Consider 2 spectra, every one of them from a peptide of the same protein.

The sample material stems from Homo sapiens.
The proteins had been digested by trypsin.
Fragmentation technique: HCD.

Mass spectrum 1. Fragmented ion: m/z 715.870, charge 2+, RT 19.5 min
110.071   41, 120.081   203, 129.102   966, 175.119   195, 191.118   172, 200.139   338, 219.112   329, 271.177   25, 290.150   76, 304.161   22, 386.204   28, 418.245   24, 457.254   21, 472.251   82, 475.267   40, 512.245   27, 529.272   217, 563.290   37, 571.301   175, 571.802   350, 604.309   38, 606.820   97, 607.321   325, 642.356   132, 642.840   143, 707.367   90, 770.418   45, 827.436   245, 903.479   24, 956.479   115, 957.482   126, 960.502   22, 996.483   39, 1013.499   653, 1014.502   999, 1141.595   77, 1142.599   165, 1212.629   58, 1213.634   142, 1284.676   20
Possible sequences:
#1 FAAKGEGQLGPAER (confidence 0.99)
Annotation: 175.119 is y1, 304.161 is y2, 472.251 is y4, 529.272 is y5, 642.356 is y6, 770.418 is y7, 827.436 is y8, 956.479 is y9, 1013.499 is y10, 1141.595 is y11, 571.301 is y11^2+, 1212.629 is y12, 606.820 is y12^2+, 219.112 is b2, 290.150 is b3, 418.245 is b4, 475.267 is b5, 604.309 is b6, 512.245 is y5-NH3, 457.254 is b5-H2O, 191.118 is a2, 200.139 is int. AK, 271.177 is int. AAK, 386.204 is int. AKGE, 120.081 is imm F, 957.482 is y9 13C

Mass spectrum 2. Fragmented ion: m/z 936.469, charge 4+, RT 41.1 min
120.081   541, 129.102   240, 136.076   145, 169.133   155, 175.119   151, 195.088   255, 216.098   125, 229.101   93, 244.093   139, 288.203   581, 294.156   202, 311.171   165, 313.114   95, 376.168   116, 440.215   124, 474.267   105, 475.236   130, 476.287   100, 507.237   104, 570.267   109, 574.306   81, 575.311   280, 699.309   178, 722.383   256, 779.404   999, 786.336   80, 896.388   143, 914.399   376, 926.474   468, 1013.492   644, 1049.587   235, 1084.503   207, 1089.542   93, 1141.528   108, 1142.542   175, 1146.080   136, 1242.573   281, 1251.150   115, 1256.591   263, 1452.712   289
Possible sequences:
#1 GHVFEESQVAGTPMFVVKAYLPVNESFGFTADLR (confidence 0.99)
Annotation: 175.119 is y1, 288.203 is y2, 474.267 is y4, 575.311 is y5, 722.383 is y6, 779.404 is y7, 926.474 is y8, 1142.542 is y10, 1256.591 is y11, 1452.712 is y13, 1251.150 is y22^2+, 195.088 is b2, 294.156 is b3, 570.267 is b5, 699.309 is b6, 786.336 is b7, 914.399 is b8, 507.237 is b9^2+, 1084.503 is b10, 1141.528 is b11, 1242.573 is b12, 1089.542 is b20^2+, 1146.080 is b21^2+, 896.388 is b8-H2O, 216.098 is int. SQ, 229.101 is int. PM, 244.093 is int. NE, 311.171 is int. PVN, 376.168 is int. PMF, 440.215 is int. PVNE, 475.236 is int. PMFV, 476.287 is int. KAYL, 574.306 is int. PMFVV, 120.081 is imm F, 136.076 is imm Y

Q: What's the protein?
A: Elongation factor 2 (EEF2, P13639).

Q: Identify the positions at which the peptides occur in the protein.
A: FAAKGEGQLGPAER (236-249), GHVFEESQVAGTPMFVVKAYLPVNESFGFTADLR (768-801).

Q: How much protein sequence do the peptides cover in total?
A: The protein has 858 residues and they cover 48 of them (6%).